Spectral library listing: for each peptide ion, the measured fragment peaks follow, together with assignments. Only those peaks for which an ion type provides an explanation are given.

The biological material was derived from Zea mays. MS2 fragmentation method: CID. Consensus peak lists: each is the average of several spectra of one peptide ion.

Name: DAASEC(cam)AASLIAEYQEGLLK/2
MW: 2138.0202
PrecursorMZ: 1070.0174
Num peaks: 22
377.111 24 int. SEC(cam)
456.169 52 b5-H2O
474.177 38 b5
559.337 36 y5
634.200 48 b6
669.375 23 y6-H2O
687.404 50 y6
705.247 45 b7
758.261 63 b8-H2O
776.286 73 b8
850.463 49 y7
863.323 27 b9
958.383 39 b10-H2O
968.504 33 y18-NH3++
976.417 38 b10
979.492 40 y8
1050.529 100 y9
1061.507 65 parent-NH3++
1160.507 26 b12
1161.502 30 b12 13C
1163.627 26 y10
1363.733 28 y12
Reliability: almost certain, 99%

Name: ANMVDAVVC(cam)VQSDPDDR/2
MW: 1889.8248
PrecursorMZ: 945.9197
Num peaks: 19
186.082 11 b2
317.120 28 b3
416.190 22 b4
417.176 15 int. MVDA
502.215 36 y4
585.228 36 b6-NH3
602.242 24 b6
684.284 15 b7-NH3
701.321 53 b7
704.280 37 y6
800.378 15 b8
832.334 59 y7
931.403 24 y8
937.407 100 parent-NH3++
1059.483 18 b10
1091.419 38 y9
1190.505 24 y10
1191.495 26 y10 13C
1289.562 11 y11
Reliability: almost certain, 99%